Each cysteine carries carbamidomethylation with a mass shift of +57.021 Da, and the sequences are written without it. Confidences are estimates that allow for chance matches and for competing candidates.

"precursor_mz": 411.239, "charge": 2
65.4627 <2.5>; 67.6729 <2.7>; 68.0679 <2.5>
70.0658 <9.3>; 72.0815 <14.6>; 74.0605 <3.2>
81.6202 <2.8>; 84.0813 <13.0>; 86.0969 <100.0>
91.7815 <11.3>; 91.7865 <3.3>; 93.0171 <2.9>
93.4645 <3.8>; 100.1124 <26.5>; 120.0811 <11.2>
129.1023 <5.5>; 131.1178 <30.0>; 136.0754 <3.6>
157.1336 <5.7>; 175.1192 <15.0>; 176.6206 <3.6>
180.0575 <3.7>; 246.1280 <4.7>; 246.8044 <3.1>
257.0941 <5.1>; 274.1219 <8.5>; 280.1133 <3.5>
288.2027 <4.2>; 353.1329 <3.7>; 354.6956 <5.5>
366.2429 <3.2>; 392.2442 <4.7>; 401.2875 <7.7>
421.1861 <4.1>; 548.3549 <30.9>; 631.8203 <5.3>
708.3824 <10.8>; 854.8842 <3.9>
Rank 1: MAAFLLR 85%
Modified residues: none
Elemental formula: C38H64N10O8S
Bond coverage: 4 of 6
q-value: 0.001
From protein: Succinate dehydrogenase cytochrome b560 subunit, mitochondrial (Sdhc, Q9CZB0)
Protein positions: 1-7
Organism: Mus musculus
Neutral mass: 820.463 Da
Assignments: 86.10 [L/I immonium] | 120.08 [F immonium] | 175.12 [y1] | 246.13 [a3] | 274.12 [b3] | 288.20 [y2] | 401.29 [y3] | 421.19 [b4] | 548.35 [y4]

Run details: The origin of the sample is Mus musculus. Recorded for this sample: material: retina; genotype: wild type; health: healthy; time: postnatal day 38; setting: dark rearing to postnatal day 28, then cyclic light rearing for 9 days; sex: male. The protease used was trypsin. Acquisition details: instrument Q Exactive, fragmentation HCD.